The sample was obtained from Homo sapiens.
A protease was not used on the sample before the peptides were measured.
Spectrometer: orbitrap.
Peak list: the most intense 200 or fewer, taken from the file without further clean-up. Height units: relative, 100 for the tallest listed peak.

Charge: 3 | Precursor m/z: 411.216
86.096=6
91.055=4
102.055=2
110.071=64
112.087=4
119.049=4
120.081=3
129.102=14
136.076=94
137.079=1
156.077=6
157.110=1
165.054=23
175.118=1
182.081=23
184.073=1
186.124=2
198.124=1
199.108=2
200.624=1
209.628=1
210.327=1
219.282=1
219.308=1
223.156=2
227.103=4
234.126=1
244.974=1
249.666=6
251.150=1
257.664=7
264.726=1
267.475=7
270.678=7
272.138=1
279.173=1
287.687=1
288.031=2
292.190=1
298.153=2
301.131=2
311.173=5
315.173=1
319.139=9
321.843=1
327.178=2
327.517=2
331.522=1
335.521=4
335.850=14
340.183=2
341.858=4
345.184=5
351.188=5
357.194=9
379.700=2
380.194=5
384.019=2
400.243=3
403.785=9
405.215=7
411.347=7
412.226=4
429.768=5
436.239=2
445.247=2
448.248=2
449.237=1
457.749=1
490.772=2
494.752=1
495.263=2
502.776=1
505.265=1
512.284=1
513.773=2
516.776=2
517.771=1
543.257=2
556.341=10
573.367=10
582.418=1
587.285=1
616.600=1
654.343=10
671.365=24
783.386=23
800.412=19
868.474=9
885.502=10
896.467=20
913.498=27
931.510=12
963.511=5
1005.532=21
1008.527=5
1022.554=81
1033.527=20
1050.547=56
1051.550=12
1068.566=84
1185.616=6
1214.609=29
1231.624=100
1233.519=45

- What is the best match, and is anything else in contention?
  RSRRDELHY (99%)

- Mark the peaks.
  [(86.10, "imm L/I"), (102.06, "imm E"), (110.07, "imm H"), (112.09, "imm R-NH3"), (136.08, "imm Y"), (137.08, "imm Y iso1"), (182.08, "y1"), (200.62, "b3++"), (223.16, "int(LH-CO)"), (251.15, "int(LH)"), (301.13, "y2-H2O"), (319.14, "y2"), (327.18, "b5-H2O++"), (380.19, "int(ELH)"), (400.24, "b3"), (405.22, "parent-H2O+++"), (448.25, "b7-H2O++"), (494.75, "y7++"), (516.78, "b8-H2O++"), (543.26, "y4-H2O"), (556.34, "b4"), (654.34, "b5-NH3"), (671.37, "b5"), (783.39, "b6-NH3"), (800.41, "b6"), (885.50, "a7"), (896.47, "b7-NH3"), (913.50, "b7"), (1022.55, "a8"), (1033.53, "b8-NH3"), (1050.55, "b8"), (1051.55, "b8 iso1"), (1231.62, "parent")]

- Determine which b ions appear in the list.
  b3, b4, b5, b6, b7 and b8.